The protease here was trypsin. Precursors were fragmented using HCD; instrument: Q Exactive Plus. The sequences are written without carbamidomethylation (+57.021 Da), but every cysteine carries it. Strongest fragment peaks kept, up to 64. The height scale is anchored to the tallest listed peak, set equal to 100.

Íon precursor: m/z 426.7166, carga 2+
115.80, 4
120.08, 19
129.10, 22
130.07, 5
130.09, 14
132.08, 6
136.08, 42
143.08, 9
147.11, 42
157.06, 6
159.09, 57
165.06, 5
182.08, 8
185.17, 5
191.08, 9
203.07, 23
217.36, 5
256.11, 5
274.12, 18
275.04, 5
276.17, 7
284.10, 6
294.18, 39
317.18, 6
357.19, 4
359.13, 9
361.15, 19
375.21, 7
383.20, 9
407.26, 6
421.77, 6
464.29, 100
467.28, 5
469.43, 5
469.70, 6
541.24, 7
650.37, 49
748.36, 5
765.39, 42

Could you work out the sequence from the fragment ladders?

The precursor ion at m/z 426.7166 carries charge 2+, so its neutral mass is 851.419 Da.

y series | from C-terminus | start H2O + H+ (19.018):
y1 147.11: +128.09 = K
y2 294.18: +147.07 = F
y3 407.26: +113.08 = L/I
y4 464.29: +57.03 = G
y6 765.39: +301.10 = a gap that fits D + W (order open)
How far from the last y ion to MH+? 87.04 = S

Partial sequence: S<gap 301.10>GLFK. Mass does not tell L from I, so L stands for either.

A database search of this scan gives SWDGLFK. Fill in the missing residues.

Gap 301.10 -> WD (301.106)
The whole peptide comes to 851.418 Da, against 851.419 measured.

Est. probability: 0.99
Interpreted peaks: immonium F = 120.08; y1-H2O = 129.10; y1-NH3 = 130.09; y1 = 147.11; immonium W = 159.09; b2-H2O = 256.11; b2 = 274.12; y2-H2O = 276.17; y2 = 294.18; internal-WDG = 359.13; a3 = 361.15; y6^2+ = 383.20; y3 = 407.26; y4 = 464.29; b5-H2O = 541.24; y6-NH3 = 748.36; y6 = 765.39